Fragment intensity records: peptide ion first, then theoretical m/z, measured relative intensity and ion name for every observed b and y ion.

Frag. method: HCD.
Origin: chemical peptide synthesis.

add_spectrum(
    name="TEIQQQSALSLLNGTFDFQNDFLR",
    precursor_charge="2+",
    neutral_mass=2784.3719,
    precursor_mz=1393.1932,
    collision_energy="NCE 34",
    msms=[(175.119, 679, "y1"), (231.098, 810, "b2"), (344.182, 207, "b3"), (435.271, 768, "y3"), (472.240, 164, "b4"), (600.299, 155, "b5"), (664.341, 194, "y5"), (728.357, 150, "b6"), (792.400, 221, "y6"), (939.468, 999, "y7"), (1054.495, 294, "y8"), (1201.564, 258, "y9"), (1302.611, 179, "y10"), (1359.633, 458, "y11"), (1473.676, 811, "y12"), (1586.760, 558, "y13"), (1699.844, 170, "y14"), (1786.876, 550, "y15")]
)

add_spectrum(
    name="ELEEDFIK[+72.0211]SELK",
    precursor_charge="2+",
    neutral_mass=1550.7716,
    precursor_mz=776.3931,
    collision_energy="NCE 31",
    msms=[(147.113, 654, "y1"), (243.134, 554, "b2"), (260.197, 679, "y2"), (372.177, 190, "b3"), (389.239, 588, "y3"), (476.271, 861, "y4"), (655.330, 132, "y10++"), (676.388, 999, "y5"), (763.314, 36, "b6"), (789.472, 440, "y6"), (936.540, 410, "y7"), (1051.567, 745, "y8"), (1180.610, 292, "y9"), (1309.652, 207, "y10")]
)

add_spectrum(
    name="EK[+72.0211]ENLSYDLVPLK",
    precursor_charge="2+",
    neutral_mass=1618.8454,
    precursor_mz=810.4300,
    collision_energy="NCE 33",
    msms=[(147.113, 206, "y1"), (260.197, 108, "y2"), (330.166, 172, "b2"), (357.250, 999, "y3"), (456.318, 89, "y4"), (459.209, 39, "b3"), (467.766, 10, "y8++"), (569.402, 61, "y5"), (573.251, 17, "b4"), (684.429, 52, "y6"), (686.336, 22, "b5"), (847.492, 69, "y7"), (934.524, 252, "y8"), (1047.609, 61, "y9"), (1161.651, 117, "y10"), (1263.610, 16, "b10"), (1290.694, 110, "y11")]
)

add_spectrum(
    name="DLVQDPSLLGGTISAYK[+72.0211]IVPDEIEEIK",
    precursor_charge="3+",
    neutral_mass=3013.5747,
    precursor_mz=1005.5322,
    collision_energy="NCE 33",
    msms=[(147.113, 90, "y1"), (229.118, 600, "b2"), (260.197, 79, "y2"), (328.187, 262, "b3"), (389.239, 52, "y3"), (456.245, 35, "b4"), (486.748, 129, "y8++"), (518.282, 119, "y4"), (571.272, 76, "b5"), (631.366, 50, "y5"), (760.409, 89, "y6"), (868.441, 85, "b8"), (875.436, 51, "y7"), (972.488, 999, "y8"), (981.525, 126, "b9"), (1038.547, 47, "b10"), (1071.557, 474, "y9"), (1184.641, 301, "y10"), (1384.757, 96, "y11"), (1547.820, 41, "y12"), (1705.889, 38, "y14")]
)

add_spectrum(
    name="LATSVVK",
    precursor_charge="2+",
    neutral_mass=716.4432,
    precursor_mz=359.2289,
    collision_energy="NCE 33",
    msms=[(147.113, 12, "y1"), (185.128, 999, "b2"), (246.181, 49, "y2"), (345.250, 25, "y3")]
)

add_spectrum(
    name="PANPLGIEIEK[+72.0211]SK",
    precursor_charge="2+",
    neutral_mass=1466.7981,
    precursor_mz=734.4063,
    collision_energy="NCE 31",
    msms=[(147.113, 128, "y1"), (169.097, 831, "b2"), (234.145, 131, "y2"), (283.140, 999, "b3"), (380.193, 126, "b4"), (434.261, 123, "y3"), (493.277, 83, "b5"), (544.814, 37, "y9++"), (550.298, 107, "b6"), (563.304, 125, "y4"), (593.340, 95, "y10++"), (650.361, 103, "y11++"), (661.354, 19, "b12++"), (663.382, 26, "b7"), (676.388, 64, "y5"), (792.425, 23, "b8"), (805.430, 360, "y6"), (918.514, 86, "y7"), (975.536, 357, "y8"), (1088.620, 143, "y9"), (1185.672, 534, "y10"), (1299.715, 112, "y11"), (1370.753, 33, "y12")]
)

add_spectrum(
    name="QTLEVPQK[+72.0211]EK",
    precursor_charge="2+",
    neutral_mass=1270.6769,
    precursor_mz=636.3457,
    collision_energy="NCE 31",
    msms=[(147.113, 395, "y1"), (230.114, 999, "b2"), (276.155, 80, "y2"), (400.729, 12, "y6++"), (476.271, 139, "y3"), (498.772, 6, "b8++"), (604.330, 95, "y4"), (701.383, 931, "y5"), (800.451, 193, "y6"), (929.494, 49, "y7"), (996.536, 9, "b8"), (1042.578, 212, "y8")]
)

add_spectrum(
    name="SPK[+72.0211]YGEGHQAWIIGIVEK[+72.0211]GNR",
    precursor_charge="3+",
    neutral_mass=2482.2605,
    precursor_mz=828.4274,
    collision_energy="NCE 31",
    msms=[(175.119, 290, "y1"), (185.092, 90, "b2"), (303.150, 4, "b5++"), (346.183, 171, "y3"), (385.208, 338, "b3"), (387.709, 31, "y6++"), (396.182, 15, "b7++"), (444.251, 24, "y7++"), (464.712, 60, "b8++"), (528.741, 135, "b9++"), (529.304, 23, "y9++"), (546.299, 143, "y4"), (548.271, 146, "b4"), (564.259, 422, "b10++"), (605.293, 11, "b5"), (657.299, 500, "b11++"), (675.342, 267, "y5"), (713.841, 134, "b12++"), (714.404, 32, "y12++"), (734.336, 21, "b6"), (774.410, 317, "y6"), (791.357, 13, "b7"), (798.894, 104, "b14++"), (846.963, 48, "y14++"), (855.436, 5, "b15++"), (887.495, 291, "y7"), (944.516, 999, "y8"), (968.505, 21, "y17++"), (969.491, 140, "b17++"), (1057.600, 496, "y9"), (1127.512, 142, "b10"), (1150.095, 17, "y19++"), (1170.684, 204, "y10"), (1313.591, 139, "b11"), (1356.763, 117, "y11"), (1426.675, 47, "b12"), (1427.801, 38, "y12")]
)

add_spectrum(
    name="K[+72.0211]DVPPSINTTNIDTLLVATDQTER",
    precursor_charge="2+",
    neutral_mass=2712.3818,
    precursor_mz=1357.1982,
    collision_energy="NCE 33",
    msms=[(175.119, 126, "y1"), (316.150, 173, "b2"), (415.219, 261, "b3"), (533.268, 213, "y4"), (648.295, 76, "y5"), (749.342, 122, "y6"), (809.440, 75, "b7"), (820.380, 431, "y7"), (919.448, 216, "y8"), (1032.532, 160, "y9"), (1033.554, 94, "b19++"), (1145.616, 84, "y10"), (1150.092, 999, "y21++"), (1246.664, 155, "y11"), (1361.691, 164, "y12"), (1474.775, 54, "y13"), (1588.818, 117, "y14"), (1689.865, 48, "y15"), (1790.913, 55, "y16"), (1904.956, 105, "y17")]
)

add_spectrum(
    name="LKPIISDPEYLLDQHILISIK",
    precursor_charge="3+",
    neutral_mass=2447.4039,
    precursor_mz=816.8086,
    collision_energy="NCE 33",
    msms=[(147.113, 630, "y1"), (242.186, 487, "b2"), (260.197, 266, "y2"), (339.239, 83, "b3"), (347.229, 930, "y3"), (412.274, 49, "y7++"), (452.323, 66, "b4"), (460.313, 406, "y4"), (533.816, 80, "y9++"), (573.397, 446, "y5"), (590.358, 115, "y10++"), (646.900, 56, "y11++"), (686.481, 324, "y6"), (728.432, 127, "y12++"), (767.466, 52, "b7"), (792.953, 40, "y13++"), (823.540, 348, "y7"), (841.480, 999, "y14++"), (881.972, 48, "b15++"), (898.993, 178, "y15++"), (942.509, 506, "y16++"), (951.599, 318, "y8"), (993.562, 98, "b9"), (999.051, 585, "y17++"), (1055.593, 109, "y18++"), (1066.625, 703, "y9"), (1104.120, 357, "y19++"), (1156.625, 90, "b10"), (1179.710, 722, "y10"), (1292.794, 482, "y11"), (1455.857, 218, "y12"), (1584.900, 75, "y13"), (1681.952, 602, "y14"), (1796.979, 94, "y15"), (1884.011, 122, "y16")]
)

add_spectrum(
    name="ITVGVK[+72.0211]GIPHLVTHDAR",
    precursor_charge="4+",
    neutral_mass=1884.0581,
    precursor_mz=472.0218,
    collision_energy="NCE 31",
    msms=[(175.119, 800, "y1"), (181.095, 33, "y3++"), (215.139, 550, "b2"), (246.156, 999, "y2"), (249.625, 36, "y4++"), (314.207, 100, "b3"), (349.189, 191, "y9+++"), (361.183, 199, "y3"), (371.229, 197, "b4"), (470.297, 50, "b5"), (472.597, 456, "y12+++"), (474.754, 59, "y8++"), (498.242, 34, "y4"), (505.619, 182, "y13+++"), (523.281, 716, "y9++"), (557.649, 132, "y15+++"), (591.332, 16, "y16+++"), (608.333, 406, "y11++"), (698.358, 400, "y6"), (708.391, 345, "y12++"), (757.926, 25, "y13++"), (786.436, 287, "y14++"), (811.442, 409, "y7"), (835.970, 66, "y15++"), (948.501, 20, "y8"), (1045.554, 396, "y9"), (1215.659, 19, "y11")]
)